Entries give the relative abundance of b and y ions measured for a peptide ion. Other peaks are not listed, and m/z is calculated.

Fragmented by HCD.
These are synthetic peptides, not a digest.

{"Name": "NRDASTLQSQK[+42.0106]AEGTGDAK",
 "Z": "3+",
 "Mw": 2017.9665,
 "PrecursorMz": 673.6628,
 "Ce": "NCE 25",
 "mz": [147.113,218.150,333.177,379.693,390.198,443.723,459.730,487.239,523.759,544.247,548.267,567.275,631.305,636.321,645.295,671.839,677.310,736.360,748.347,758.379,886.438,901.419,918.453,973.470,1046.511,1101.528,1133.543,1261.602],
 "abundance": [5,15,4,14,14,23,18,11,6,11,46,29,17,68,46,20,53,16,100,50,47,4,60,12,12,14,50,5],
 "ann": ["y1","y2","y3","b7++","y4","b8++","y9++","b9++","y10++","b5","y6","y11++","y12++","b11++","b6","b12++","y7","b13++","y8","b7","b8","b17++","y9","b9","y10","b10","y11","y12"]}

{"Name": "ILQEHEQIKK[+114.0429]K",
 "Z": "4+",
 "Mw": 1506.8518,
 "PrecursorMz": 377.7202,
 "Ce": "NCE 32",
 "mz": [147.113,227.175,259.176,315.719,342.201,379.748,385.216,389.251,427.902,444.269,454.589,465.597,484.277,512.799,517.346,577.320,630.430,641.349,758.488,878.437,887.531,1024.590],
 "abundance": [28,6,3,4,7,3,1,92,4,13,7,18,35,100,64,69,31,39,20,6,35,8],
 "ann": ["y1","b2","y3++","y4++","y7+++","y5++","y8+++","y2","y9+++","y6++","b10+++","y10+++","b4","y7++","y3","y8++","y4","y9++","y5","b7","y6","y7"]}

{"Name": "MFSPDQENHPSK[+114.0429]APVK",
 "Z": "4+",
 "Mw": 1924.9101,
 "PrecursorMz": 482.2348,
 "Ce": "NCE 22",
 "mz": [147.113,246.181,279.116,343.234,366.148,414.271,420.751,450.237,463.201,489.280,520.930,528.568,546.301,549.941,578.228,598.964,610.823,674.852,706.286,732.365,780.892,824.408,840.494],
 "abundance": [8,2,36,14,31,6,15,14,16,5,71,4,65,93,19,28,100,48,8,14,30,2,14],
 "ann": ["y1","y2","b2","y3","b3","y4","y7++","y11+++","b4","y8++","y13+++","b13+++","y9++","y14+++","b5","y15+++","y10++","y11++","b6","y12++","y13++","y14++","y7"]}

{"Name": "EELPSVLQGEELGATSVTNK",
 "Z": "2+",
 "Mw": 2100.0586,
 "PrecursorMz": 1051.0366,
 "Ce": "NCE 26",
 "mz": [147.113,259.092,261.156,362.203,372.177,461.272,548.304,556.261,649.352,655.330,720.389,768.414,777.410,865.452,890.494,896.472,921.994,953.494,1019.537,1082.536,1148.579,1205.601,1211.579,1324.663,1333.659,1446.743,1452.722,1545.812,1632.844,1729.897],
 "abundance": [1,8,3,12,5,2,6,1,8,11,3,7,14,100,6,7,22,3,9,2,3,26,2,3,17,20,1,2,2,3],
 "ann": ["y1","b2","y2","y3","b3","y4","y5","b5","y6","b6","y7","b7","y8","y17++","y9","b8","y18++","b9","y10","b10","y11","y12","b11","b12","y13","y14","b14","y15","y16","y17"]}

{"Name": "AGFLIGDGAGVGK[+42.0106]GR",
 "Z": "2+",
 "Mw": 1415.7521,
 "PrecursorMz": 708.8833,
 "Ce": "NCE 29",
 "mz": [175.119,232.140,276.134,389.218,402.246,459.267,502.302,514.778,558.336,559.324,571.320,615.357,674.351,686.394,743.416,858.443,859.431,915.464,1028.548,1141.632],
 "abundance": [1,4,43,34,2,14,6,4,3,1,2,17,1,5,29,14,2,100,34,4],
 "ann": ["y1","y2","b3","b4","y3","y4","b5","y11++","y5","b6","y12++","y6","b7","y7","y8","y9","b10","y10","y11","y12"]}

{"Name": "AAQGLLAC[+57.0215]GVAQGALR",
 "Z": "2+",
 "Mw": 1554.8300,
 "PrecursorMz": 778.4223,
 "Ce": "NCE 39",
 "mz": [143.081,175.119,271.140,288.203,328.162,359.240,416.262,441.246,544.320,554.330,615.357,714.426,771.447,931.478,1002.515,1115.599,1228.683,1285.704],
 "abundance": [18,44,10,7,34,5,18,10,10,2,32,10,45,70,100,74,9,25],
 "ann": ["b2","y1","b3","y2","b4","y3","y4","b5","y5","b6","y6","y7","y8","y9","y10","y11","y12","y13"]}